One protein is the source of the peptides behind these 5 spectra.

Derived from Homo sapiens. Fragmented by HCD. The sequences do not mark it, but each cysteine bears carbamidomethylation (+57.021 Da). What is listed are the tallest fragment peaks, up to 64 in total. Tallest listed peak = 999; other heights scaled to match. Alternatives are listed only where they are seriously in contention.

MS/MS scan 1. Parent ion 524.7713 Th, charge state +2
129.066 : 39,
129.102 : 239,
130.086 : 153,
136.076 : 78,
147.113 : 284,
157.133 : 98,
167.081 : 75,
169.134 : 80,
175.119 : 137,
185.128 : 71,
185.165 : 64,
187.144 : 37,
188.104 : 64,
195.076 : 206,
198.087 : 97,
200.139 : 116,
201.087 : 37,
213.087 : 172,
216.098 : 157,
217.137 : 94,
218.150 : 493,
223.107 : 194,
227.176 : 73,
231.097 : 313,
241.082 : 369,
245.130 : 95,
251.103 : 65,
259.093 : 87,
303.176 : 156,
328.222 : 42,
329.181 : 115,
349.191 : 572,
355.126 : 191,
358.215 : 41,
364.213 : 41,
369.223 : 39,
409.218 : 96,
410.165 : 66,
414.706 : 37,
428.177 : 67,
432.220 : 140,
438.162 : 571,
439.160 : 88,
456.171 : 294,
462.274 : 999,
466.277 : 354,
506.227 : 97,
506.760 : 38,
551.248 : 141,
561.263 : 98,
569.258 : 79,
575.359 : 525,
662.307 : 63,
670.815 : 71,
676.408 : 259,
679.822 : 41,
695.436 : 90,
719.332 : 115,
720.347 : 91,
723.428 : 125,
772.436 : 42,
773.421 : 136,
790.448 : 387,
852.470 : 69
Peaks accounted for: y1-H2O at 129.10; y1-NH3 at 130.09; y1 at 147.11; int NT-CO at 188.10; int NT-H2O at 198.09; y2-H2O at 200.14; int NT at 216.10; int LM-CO at 217.14; y2 at 218.15; int IL at 227.18; a2 at 231.10; b2-H2O at 241.08; int LM at 245.13; b2 at 259.09; int TIL at 328.22; int NTI at 329.18; y3 at 349.19; b3-H2O at 355.13; int ILM at 358.22; b4-H2O at 456.17; y4 at 462.27; b5-H2O at 569.26; y5 at 575.36; y6 at 676.41; y7-H2O at 772.44; y7-NH3 at 773.42; y7 at 790.45
Peptide: EENTILMAK, probability 99%

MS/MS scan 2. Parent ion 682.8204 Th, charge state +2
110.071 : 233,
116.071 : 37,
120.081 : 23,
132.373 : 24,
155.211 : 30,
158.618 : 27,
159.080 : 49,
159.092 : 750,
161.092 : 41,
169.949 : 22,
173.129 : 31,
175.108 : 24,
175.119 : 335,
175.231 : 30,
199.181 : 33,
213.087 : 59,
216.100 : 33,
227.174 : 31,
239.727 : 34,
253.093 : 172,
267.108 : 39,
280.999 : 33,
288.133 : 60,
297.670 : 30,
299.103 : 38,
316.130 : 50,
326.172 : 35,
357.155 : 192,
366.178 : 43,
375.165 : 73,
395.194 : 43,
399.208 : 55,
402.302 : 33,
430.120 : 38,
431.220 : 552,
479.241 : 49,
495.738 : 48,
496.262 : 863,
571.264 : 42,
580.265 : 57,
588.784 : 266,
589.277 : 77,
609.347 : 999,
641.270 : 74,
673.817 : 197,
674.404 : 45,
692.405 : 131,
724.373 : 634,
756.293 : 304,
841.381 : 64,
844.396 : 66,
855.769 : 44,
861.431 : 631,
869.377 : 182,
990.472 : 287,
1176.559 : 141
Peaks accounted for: imm H at 110.07; imm W at 159.09; a2 at 161.09; y1 at 175.12; int HD at 253.09; int EH at 267.11; int TW at 288.13; int WE at 316.13; int DLP at 326.17; b3-H2O at 357.16; int HDL at 366.18; b3 at 375.17; y3 at 399.21; y7(2+) at 431.22; y8(2+) at 495.74; y4 at 496.26; y9-NH3(2+) at 580.27; y9(2+) at 588.78; y5 at 609.35; b5 at 641.27; prec-H2O(2+) at 673.82; y6 at 724.37; b6 at 756.29; a7 at 841.38; y7 at 861.43; b7 at 869.38; y8 at 990.47; y9 at 1176.56
Peptide: STWEHDLPSHR, probability 99%

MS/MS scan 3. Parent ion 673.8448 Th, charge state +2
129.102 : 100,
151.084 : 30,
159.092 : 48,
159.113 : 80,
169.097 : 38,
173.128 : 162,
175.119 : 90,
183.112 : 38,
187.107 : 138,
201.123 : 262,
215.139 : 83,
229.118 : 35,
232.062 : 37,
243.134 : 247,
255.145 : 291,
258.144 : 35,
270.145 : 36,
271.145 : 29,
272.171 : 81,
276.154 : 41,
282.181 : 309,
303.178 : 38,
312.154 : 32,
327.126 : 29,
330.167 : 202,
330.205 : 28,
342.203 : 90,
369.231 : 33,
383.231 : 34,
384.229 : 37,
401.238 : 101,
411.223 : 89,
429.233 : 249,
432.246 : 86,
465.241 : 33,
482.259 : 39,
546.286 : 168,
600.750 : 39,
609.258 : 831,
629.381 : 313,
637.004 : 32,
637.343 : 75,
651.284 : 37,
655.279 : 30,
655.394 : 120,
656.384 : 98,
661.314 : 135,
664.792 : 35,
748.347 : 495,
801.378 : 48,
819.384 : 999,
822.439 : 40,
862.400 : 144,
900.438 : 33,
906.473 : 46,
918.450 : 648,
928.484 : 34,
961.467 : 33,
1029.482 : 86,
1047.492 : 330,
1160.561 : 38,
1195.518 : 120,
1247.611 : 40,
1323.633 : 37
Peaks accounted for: y1-H2O at 129.10; a2 at 159.11; b2-H2O at 169.10; int SL-CO at 173.13; int SL-H2O at 183.11; b2 at 187.11; int SL at 201.12; int LE-CO at 215.14; int EV at 229.12; int LE at 243.13; y2-H2O at 258.14; y2 at 276.15; b3-H2O at 282.18; int SLE-H2O at 312.15; int SLE at 330.17; int LEV at 342.20; a4 at 401.24; b4-H2O at 411.22; b4 at 429.23; y4 at 432.25; y5 at 546.29; y6 at 661.31; y7 at 748.35; y8-H2O at 801.38; y8 at 819.38; y9-H2O at 900.44; y9 at 918.45; y10-H2O at 1029.48; y10 at 1047.49; y12 at 1247.61
Peptide: VSLEVASDNGVEK, probability 99%

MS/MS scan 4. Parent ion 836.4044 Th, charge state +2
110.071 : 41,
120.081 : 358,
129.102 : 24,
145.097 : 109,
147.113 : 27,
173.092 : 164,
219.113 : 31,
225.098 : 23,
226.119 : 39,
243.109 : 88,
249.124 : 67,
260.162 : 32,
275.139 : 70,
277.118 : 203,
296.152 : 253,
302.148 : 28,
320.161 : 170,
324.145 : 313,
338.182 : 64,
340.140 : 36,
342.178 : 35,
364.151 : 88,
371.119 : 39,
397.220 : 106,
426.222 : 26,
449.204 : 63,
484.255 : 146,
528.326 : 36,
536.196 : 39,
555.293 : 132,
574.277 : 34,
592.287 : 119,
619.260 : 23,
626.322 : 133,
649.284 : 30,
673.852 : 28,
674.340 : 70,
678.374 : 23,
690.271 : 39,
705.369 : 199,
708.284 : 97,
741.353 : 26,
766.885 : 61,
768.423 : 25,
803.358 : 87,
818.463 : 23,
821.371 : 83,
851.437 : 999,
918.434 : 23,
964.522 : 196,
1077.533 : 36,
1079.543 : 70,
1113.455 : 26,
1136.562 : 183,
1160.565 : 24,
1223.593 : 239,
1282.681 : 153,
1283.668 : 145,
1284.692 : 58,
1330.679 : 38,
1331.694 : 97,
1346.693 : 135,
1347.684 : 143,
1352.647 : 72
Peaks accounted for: imm H at 110.07; imm F at 120.08; a2 at 145.10; b2 at 173.09; int AF at 219.11; int SH at 225.10; int PQ at 226.12; int FE-CO at 249.12; y2 at 260.16; int FE at 277.12; b3-H2O at 302.15; b3 at 320.16; int SHL at 338.18; int FES at 364.15; y3 at 397.22; y8(2+) at 426.22; b4 at 449.20; y4 at 484.26; y5 at 555.29; int PQAASH at 592.29; y6 at 626.32; b7-H2O at 690.27; b7 at 708.28; y14-H2O(2+) at 741.35; b8-H2O at 803.36; b8 at 821.37; y8 at 851.44; b9 at 918.43; y9 at 964.52; y10 at 1079.54; y11 at 1136.56; y12 at 1223.59; y13 at 1352.65
Peptide: TAFESGDLPQAASHLQ, probability 99%

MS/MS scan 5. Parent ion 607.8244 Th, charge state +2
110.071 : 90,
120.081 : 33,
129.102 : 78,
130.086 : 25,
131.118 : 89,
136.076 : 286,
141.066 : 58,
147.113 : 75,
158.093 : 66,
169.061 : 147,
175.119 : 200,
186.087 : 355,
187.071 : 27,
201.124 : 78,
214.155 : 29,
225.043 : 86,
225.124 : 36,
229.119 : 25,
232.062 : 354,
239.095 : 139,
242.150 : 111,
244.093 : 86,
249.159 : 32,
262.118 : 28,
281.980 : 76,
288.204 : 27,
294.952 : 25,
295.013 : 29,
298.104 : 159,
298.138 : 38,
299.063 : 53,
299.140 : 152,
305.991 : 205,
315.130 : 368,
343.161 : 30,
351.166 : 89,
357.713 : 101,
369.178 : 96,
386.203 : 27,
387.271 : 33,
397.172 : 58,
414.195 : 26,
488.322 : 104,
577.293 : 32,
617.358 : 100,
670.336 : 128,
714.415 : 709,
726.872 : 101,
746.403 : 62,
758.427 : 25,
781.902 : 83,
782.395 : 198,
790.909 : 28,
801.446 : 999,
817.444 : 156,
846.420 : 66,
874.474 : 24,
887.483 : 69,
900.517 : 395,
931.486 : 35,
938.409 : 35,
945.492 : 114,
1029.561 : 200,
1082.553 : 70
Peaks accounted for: a2 at 158.09; b2-NH3 at 169.06; y1 at 175.12; b2 at 186.09; int TV at 201.12; int EV at 229.12; int NE at 244.09; y2 at 288.20; b3-NH3 at 298.10; b3 at 315.13; int NEV at 343.16; y6(2+) at 357.71; a4 at 386.20; y3 at 387.27; b4-NH3 at 397.17; b4 at 414.20; y4 at 488.32; y5 at 617.36; y6 at 714.42; y7 at 801.45; y8 at 900.52; y9 at 1029.56
Peptide: ANEVSPETVLR, probability 99%

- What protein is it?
  Interferon-inducible GTPase 5 (IRGC, Q6NXR0).

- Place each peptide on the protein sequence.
  EENTILMAK (13-21), TAFESGDLPQAASHLQ (29-44), STWEHDLPSHR (230-240), ANEVSPETVLR (335-345), VSLEVASDNGVEK (413-425).

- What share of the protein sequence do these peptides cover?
  13% of the sequence (60 out of 463 residues).